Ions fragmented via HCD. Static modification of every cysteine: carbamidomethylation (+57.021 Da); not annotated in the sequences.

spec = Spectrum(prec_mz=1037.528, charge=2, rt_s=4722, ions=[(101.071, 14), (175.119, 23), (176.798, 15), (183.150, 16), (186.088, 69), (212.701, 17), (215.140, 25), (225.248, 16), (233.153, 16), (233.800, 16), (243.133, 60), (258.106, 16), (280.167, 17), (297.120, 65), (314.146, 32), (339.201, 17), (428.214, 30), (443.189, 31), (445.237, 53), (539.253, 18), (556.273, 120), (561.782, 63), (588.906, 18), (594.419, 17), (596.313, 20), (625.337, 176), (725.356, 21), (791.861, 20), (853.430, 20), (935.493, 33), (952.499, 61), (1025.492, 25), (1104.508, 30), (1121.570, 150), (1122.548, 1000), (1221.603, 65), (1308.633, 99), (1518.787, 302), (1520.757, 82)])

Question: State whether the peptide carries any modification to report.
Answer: Yes, deamidation on N14.

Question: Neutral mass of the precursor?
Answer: 2073.041 Da. Working: subtract the proton mass 1.00728 from the m/z, then multiply by 2.

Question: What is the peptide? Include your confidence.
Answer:
#1 LEGQQPISVPPSTN(+0.98)STVYR, 99%

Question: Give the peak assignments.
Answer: 175.119 (y1), 625.337 (y5), 1025.492 (y9), 1122.548 (y10), 561.782 (y10^2+), 1221.603 (y11), 1308.633 (y12), 1518.787 (y14), 243.133 (b2), 428.214 (b4), 556.273 (b5), 853.430 (b8), 952.499 (b9), 539.253 (b5-NH3), 935.493 (b9-NH3), 215.140 (a2), 186.088 (internal-GQ), 314.146 (internal-GQQ), 339.201 (internal-QPI), 443.189 (internal-EGQQ), 101.071 (immonium Q)